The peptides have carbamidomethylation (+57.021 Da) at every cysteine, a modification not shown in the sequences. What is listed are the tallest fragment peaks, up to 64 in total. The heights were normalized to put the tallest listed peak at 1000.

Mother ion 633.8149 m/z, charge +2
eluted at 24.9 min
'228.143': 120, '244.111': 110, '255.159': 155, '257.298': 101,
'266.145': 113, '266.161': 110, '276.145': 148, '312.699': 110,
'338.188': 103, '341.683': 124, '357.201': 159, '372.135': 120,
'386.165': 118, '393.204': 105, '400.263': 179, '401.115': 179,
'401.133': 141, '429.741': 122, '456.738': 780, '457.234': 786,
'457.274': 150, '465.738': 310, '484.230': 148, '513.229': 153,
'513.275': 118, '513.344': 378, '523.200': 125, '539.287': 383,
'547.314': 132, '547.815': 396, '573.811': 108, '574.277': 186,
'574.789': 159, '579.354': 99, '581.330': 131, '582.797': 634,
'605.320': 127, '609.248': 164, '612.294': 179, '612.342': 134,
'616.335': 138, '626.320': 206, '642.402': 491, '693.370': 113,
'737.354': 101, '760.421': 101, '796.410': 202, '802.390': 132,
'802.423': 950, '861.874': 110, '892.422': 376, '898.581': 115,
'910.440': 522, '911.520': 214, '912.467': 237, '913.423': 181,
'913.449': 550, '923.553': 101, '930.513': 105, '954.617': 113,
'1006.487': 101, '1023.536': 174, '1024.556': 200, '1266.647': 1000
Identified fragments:
  338.188 y2
  796.410 y6
  910.440 y7
  1023.536 y8
  605.320 y9++
  244.111 b2
  357.201 b3
  1266.647 precursor
Rank 1: GWLNTDNKYR (0.90)
Precursor mass error: -0.0 ppm
Share of listed intensity explained: 16%
Bonds covered: 5 of 9
Observed mass: 1265.615 Da

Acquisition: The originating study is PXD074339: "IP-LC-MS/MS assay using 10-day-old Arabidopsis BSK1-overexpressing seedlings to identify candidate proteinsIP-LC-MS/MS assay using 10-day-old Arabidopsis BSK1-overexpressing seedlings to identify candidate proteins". The sample was taken from Arabidopsis thaliana. Recorded for this sample: material: seedlings; time: 10 days; extract: anti-GFP immunoprecipitation. Digestion protease: trypsin. Fragmentation: CID; instrument: timsTOF Pro.